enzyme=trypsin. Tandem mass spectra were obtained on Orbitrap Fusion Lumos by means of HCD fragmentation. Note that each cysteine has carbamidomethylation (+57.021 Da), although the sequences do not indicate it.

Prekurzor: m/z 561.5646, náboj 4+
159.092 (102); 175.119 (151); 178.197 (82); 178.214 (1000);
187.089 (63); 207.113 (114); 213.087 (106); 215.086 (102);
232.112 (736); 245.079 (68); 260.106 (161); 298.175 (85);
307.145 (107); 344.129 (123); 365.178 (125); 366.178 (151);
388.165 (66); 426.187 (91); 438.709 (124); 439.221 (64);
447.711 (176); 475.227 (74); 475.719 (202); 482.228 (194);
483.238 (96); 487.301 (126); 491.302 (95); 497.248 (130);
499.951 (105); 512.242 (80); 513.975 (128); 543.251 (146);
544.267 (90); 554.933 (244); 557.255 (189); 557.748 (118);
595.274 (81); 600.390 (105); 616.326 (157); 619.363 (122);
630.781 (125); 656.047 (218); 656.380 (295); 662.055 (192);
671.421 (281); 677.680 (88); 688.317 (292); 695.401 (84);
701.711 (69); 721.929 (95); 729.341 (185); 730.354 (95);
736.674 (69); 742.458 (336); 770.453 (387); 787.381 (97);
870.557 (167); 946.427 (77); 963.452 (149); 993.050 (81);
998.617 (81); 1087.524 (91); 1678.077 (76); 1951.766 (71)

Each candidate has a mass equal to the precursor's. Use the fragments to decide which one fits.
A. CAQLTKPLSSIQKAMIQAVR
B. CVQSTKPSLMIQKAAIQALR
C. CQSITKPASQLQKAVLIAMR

B - CVQSTKPSLMIQKAAIQALR.

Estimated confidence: very strong, 99%
Marked peaks: [(175.119, "y1"), (232.112, "a2"), (260.106, "b2"), (298.175, "int PSL"), (388.165, "b3"), (487.301, "y4"), (491.302, "y9-NH3++"), (513.975, "y14+++"), (600.390, "y5"), (619.363, "y17+++"), (662.055, "y18+++"), (671.421, "y6"), (721.929, "y13++"), (742.458, "y7"), (770.453, "y14++"), (870.557, "y8"), (998.617, "y9")]